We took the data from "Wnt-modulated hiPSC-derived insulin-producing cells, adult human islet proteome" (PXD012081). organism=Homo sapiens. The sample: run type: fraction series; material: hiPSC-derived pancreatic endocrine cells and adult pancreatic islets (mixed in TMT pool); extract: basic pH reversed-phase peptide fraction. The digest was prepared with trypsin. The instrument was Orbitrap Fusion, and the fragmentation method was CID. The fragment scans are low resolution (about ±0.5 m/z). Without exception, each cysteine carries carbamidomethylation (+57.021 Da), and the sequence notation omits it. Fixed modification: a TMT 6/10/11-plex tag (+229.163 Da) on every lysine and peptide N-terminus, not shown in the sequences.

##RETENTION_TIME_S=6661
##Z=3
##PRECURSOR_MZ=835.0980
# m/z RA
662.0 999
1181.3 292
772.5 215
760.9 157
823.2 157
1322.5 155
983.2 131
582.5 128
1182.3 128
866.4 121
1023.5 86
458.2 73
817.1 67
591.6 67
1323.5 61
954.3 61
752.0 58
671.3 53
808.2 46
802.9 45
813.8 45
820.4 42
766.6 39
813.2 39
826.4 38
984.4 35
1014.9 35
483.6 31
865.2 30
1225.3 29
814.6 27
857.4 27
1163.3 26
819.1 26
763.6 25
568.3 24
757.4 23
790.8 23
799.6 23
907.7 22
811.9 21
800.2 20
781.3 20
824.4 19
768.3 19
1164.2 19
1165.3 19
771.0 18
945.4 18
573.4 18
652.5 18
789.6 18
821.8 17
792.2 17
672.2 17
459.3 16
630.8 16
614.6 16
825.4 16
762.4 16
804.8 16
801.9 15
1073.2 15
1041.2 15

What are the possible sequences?
ESPAGTPNPTPPSSPSVGGVPWR
Match probability: 99%

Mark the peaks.
458.2 y3, 459.3 y3 isotope, 662.0 y13++, 760.9 y15++, 772.5 b6, 866.4 y17++, 954.3 y9, 983.2 b8, 984.4 b8 isotope, 1023.5 b20++ or y10-H2O, 1181.3 b10, 1182.3 b10 isotope, 1322.5 y13, 1323.5 y13 isotope

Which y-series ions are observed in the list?
y3, y9, y13, y15 and y17.